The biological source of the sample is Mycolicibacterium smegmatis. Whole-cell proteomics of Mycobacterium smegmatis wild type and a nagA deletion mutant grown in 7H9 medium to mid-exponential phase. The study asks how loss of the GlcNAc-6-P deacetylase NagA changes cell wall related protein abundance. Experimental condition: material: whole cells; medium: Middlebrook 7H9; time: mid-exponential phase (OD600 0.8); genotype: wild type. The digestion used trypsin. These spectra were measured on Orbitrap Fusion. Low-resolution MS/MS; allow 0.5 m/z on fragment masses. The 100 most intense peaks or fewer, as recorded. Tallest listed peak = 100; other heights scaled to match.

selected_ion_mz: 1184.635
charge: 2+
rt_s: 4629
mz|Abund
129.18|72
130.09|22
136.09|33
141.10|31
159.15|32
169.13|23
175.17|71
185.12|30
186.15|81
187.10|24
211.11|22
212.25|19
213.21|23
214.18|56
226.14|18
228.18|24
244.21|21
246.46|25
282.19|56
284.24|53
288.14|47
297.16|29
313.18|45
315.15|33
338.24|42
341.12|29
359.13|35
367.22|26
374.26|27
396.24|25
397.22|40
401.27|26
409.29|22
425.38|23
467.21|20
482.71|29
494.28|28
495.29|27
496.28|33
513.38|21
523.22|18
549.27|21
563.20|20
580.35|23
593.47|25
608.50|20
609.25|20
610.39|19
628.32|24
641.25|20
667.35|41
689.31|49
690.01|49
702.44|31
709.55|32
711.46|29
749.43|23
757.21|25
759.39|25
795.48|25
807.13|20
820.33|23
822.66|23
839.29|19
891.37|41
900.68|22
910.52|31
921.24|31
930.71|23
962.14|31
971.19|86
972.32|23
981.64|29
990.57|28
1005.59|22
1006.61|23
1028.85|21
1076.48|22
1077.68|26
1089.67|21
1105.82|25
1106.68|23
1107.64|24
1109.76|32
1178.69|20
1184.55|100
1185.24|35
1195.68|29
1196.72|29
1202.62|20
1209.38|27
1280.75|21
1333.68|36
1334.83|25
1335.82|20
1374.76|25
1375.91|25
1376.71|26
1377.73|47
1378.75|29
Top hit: NVVDPLALTAGDLVVHDQHGIGK (prob. 0.99)
PTMs: none | Chemical formula: C104H170N30O33 | Theoretical neutral mass: 2367.2547 Da | Bond coverage: 11 of 22 | Source protein: Transcription-repair-coupling factor (mfd, A0R3C5) | Residues: 508-530 | Protein's organism: Mycolicibacterium smegmatis | Stretches of unproven order: N1-V2, P5-A7, T9-A10, G11-D12, H16-H19, G20-K23
Peaks accounted for:
- 374.26: y4
- 891.37: y8
- 990.57: y9
- 1089.67: y10
- 1202.62: y11
- 1374.76: y13
- 971.19: y19 2+
- 1028.85: y20 2+
- 214.18: b2
- 313.18: b3
- 709.55: b7
- 822.66: b8
- 129.18: y1-H2O
- 186.15: a2 or y2-H2O
- 1375.91: y13 13C